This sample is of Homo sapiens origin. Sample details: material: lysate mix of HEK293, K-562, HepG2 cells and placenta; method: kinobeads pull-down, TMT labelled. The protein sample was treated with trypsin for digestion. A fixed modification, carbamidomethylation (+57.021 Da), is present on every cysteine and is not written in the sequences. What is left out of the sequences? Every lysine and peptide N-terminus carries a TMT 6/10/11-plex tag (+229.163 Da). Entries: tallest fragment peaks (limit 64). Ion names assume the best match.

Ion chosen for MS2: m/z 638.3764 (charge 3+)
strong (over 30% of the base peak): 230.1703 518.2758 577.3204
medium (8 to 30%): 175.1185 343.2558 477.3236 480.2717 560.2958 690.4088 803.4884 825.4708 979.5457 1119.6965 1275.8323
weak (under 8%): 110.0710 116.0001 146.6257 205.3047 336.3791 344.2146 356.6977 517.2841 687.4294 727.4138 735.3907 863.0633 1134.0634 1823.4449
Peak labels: 175.1185: y1, 480.2717: y4, 577.3204: y5, 690.4088: y6, 803.4884: y7, 518.2758: b3, 825.4708: b6, 560.2958: y5-NH3, 979.5457: b8-H2O, 110.0710: imm H, 230.1703: whole tag
Best match: SSNPPLATILIPPHAR
Chance of being right: 0.90
Modifications: only the fixed ones | Theoretical neutral mass: 1912.1097 Da | Mass error: -1.2 ppm | Explained intensity: 68% | Cleavages seen: 7 of 15 | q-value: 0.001 | Source protein: Glycogen synthase kinase-3 beta (GSK3B, P49841) | Position in protein: 368-383 | Species: Homo sapiens | Precursor neutral mass: 1912.107 Da | Peptide ends: one end was not made by the enzyme